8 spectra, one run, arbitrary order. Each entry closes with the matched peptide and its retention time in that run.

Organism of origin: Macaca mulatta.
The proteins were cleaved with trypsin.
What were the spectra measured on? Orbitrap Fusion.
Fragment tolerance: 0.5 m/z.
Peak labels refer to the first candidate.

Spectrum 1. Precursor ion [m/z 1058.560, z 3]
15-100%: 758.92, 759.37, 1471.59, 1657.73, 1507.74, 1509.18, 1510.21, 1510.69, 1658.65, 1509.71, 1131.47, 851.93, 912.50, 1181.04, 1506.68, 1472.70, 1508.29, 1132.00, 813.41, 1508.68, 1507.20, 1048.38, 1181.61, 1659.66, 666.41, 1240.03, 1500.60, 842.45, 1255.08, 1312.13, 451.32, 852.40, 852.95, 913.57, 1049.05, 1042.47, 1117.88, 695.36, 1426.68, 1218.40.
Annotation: y1 +K[+304.2071] at 451.32; y3 +NT at 666.41; y4 +F at 813.41; y5 +V at 912.50; y8(2+) +GK[+304.2071]D at 758.92; y10(2+) +AD at 851.93; y17(2+) at 1240.03; b4 at 695.36; b5 +F at 842.45; b7 +AE at 1042.47; b11 at 1471.59; b13 +AD at 1657.73; b16(2+) +GK[+304.2071]D at 1132.00; b17(2+) +V at 1181.04; b18(2+) +F at 1255.08; b19(2+) +N at 1312.13; b11 isotope at 1472.70; b13 isotope at 1658.65
Sequences that fit:
1. [+304.2071]-YAGVFAENAEDADGK[+304.2071]DVFNTK[+304.2071]: confident
tR = 84.9 min

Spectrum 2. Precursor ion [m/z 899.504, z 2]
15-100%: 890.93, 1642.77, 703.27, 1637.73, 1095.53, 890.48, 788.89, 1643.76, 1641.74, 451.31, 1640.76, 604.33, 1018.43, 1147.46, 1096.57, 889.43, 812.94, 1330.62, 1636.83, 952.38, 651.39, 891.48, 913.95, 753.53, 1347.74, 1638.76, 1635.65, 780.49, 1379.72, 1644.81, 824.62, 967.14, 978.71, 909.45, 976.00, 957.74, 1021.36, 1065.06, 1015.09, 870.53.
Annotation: y1 +K[+304.2071] at 451.31; y3 +SL at 651.39; y4 +E at 780.49; y5 +E at 909.45; y6 +W at 1095.53; y9 +GQV at 1379.72; b3 +[+304.2071]-NGQ at 604.33; b4 +V at 703.27; b5 +W at 889.43; b6 +E at 1018.43; b7 +E at 1147.46; b9 +SL at 1347.74; b9-17 at 1330.62; prec-18(2+) at 890.93; y6 isotope at 1096.57
Sequences that fit:
1. [+304.2071]-NGQVWEESLK[+304.2071]: confident
tR = 70.5 min

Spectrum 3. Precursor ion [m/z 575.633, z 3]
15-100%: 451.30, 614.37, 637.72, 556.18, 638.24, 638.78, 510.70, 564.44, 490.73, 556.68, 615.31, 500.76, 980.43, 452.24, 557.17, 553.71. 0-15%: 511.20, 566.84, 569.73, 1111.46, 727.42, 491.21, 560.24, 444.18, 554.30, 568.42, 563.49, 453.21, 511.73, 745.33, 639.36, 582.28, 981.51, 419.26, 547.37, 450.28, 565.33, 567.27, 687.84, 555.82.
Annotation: y1 +K[+304.2071] at 451.30; y2 +Y at 614.37; y3 +M at 745.33; b6 at 980.43; b6(2+) at 490.73; b7 +M at 1111.46; b7(2+) at 556.18; b8(2+) +Y at 637.72; y3-18 at 727.42; b7-18(2+) at 547.37; prec-18(3+) at 569.73; y1 isotope at 452.24; y2 isotope at 615.31; b6 isotope at 981.51
Sequences that fit:
1. [+304.2071]-TEDLGC[+57.0215]MYK[+304.2071]: confident
tR = 66.1 min

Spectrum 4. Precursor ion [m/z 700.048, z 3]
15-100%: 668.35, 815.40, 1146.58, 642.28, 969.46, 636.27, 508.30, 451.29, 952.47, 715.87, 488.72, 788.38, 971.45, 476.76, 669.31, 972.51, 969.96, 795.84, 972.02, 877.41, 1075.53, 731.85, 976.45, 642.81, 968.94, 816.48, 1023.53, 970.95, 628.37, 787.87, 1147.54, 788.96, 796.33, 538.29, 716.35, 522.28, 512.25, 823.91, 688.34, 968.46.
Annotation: y1 +K[+304.2071] at 451.29; y2 +G at 508.30; y3 +C[+57.0215] at 668.35; y4 +F at 815.40; y5 +H at 952.47; y5(2+) at 476.76; y6 +A at 1023.53; y6(2+) at 512.25; y10(2+) at 731.85; b3 +[+304.2071]-SED at 636.27; b5 +LQ at 877.41; b6 +V at 976.45; b6(2+) at 488.72; b7 +V at 1075.53; b7(2+) at 538.29; b8 +A at 1146.58; b9(2+) +H at 642.28; b10(2+) +F at 715.87; b11(2+) +C[+57.0215] at 795.84; y3 isotope at 669.31; y4 isotope at 816.48; b8 isotope at 1147.54
Sequences that fit:
1. [+304.2071]-SEDLQVVAHFC[+57.0215]GK[+304.2071]: confident
tR = 73.2 min

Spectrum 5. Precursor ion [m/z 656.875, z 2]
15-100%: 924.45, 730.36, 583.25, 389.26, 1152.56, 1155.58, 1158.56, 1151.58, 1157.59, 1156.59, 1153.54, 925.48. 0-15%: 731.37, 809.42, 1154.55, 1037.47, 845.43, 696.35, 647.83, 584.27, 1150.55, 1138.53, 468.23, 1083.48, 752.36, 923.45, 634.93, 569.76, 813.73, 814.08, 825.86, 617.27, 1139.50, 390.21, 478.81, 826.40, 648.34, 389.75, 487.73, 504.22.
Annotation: y3 +LTR at 389.26; y4 +D at 504.22; y5 +L at 617.27; y6 +L at 730.36; y7 +D at 845.43; b1 +[+304.2071]-Y at 468.23; b2 +D at 583.25; b3 +L at 696.35; b4 +L at 809.42; b5 +D at 924.45; b6 +L at 1037.47; b7 +T at 1138.53; prec-18(2+) at 647.83; b2 isotope at 584.27; y6 isotope at 731.37; b5 isotope at 925.48; b7 isotope at 1139.50
Sequences that fit:
1. [+304.2071]-YDLLDLTR: confident
tR = 87.3 min

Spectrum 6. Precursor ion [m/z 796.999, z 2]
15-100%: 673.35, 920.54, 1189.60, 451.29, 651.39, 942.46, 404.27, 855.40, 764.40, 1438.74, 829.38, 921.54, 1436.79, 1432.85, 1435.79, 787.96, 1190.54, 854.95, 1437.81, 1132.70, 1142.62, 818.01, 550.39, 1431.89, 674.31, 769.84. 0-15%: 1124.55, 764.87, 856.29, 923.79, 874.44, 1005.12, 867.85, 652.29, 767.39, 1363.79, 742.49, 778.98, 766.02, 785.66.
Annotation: y1 +K[+304.2071] at 451.29; y2 +V at 550.39; y3 +T at 651.39; y4 +I at 764.40; y6 +GV at 920.54; y8 +PD at 1132.70; y9 +G at 1189.60; b1 +[+304.2071]-V at 404.27; b4 +GPD at 673.35; b6 +GV at 829.38; b7 +I at 942.46; b9 +TV at 1142.62; b9-18 at 1124.55; prec-18(2+) at 787.96; y3 isotope at 652.29; b4 isotope at 674.31; y6 isotope at 921.54; y9 isotope at 1190.54
Sequences that fit:
1. [+304.2071]-VGPDGVITVK[+304.2071]: confident
tR = 71.3 min

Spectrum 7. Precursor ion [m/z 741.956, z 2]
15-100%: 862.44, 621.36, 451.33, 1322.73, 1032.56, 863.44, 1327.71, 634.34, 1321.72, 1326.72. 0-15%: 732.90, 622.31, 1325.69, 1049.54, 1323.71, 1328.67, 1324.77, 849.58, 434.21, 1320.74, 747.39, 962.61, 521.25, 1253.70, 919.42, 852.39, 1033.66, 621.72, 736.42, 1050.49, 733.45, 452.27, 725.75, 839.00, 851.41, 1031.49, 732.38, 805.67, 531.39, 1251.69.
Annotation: y1 +K[+304.2071] at 451.33; y3 +GI at 621.36; y4 +D at 736.42; y5 +I at 849.58; y6 +L at 962.61; y7 +S at 1049.54; b1 +[+304.2071]-E at 434.21; b2 +S at 521.25; b3 +L at 634.34; b4 +I at 747.39; b5 +D at 862.44; b6 +G at 919.42; b7 +I at 1032.56; y7-18 at 1031.49; prec-18(2+) at 732.90; y1 isotope at 452.27; b5 isotope at 863.44; b7 isotope at 1033.66; y7 isotope at 1050.49
Sequences that fit:
1. [+304.2071]-ESLIDGIK[+304.2071]: confident
tR = 75.8 min

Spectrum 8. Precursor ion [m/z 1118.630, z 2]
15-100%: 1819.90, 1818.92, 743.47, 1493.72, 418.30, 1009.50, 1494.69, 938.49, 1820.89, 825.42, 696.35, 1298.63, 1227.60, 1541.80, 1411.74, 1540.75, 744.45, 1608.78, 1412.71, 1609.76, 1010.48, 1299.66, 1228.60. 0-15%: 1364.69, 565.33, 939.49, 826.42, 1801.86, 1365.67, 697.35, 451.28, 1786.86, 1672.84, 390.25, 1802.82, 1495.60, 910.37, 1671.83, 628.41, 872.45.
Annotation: y1 +K[+304.2071] at 451.28; y2 +N at 565.33; y3 +M at 696.35; y4 +E at 825.42; y5 +L at 938.49; y6 +A at 1009.50; y9 +NQL at 1364.69; y10 +E at 1493.72; y11 +D at 1608.78; y13 +PI at 1818.92; b1 +[+304.2071]-L at 418.30; b3 +PI at 628.41; b4 +D at 743.47; b5 +E at 872.45; b8 +NQL at 1227.60; b9 +A at 1298.63; b10 +L at 1411.74; b11 +E at 1540.75; b12 +M at 1671.83; y13-17 at 1801.86; a1 at 390.25; y3 isotope at 697.35; b4 isotope at 744.45; y4 isotope at 826.42; y5 isotope at 939.49; y6 isotope at 1010.48; b8 isotope at 1228.60; b9 isotope at 1299.66; y9 isotope at 1365.67; b10 isotope at 1412.71; y10 isotope at 1494.69; b11 isotope at 1541.80; y11 isotope at 1609.76; b12 isotope at 1672.84; y13-17 isotope at 1802.82; y13 isotope at 1819.90
Sequences that fit:
1. [+304.2071]-LPIDENQLALEMNK[+304.2071]: confident
tR = 95.8 min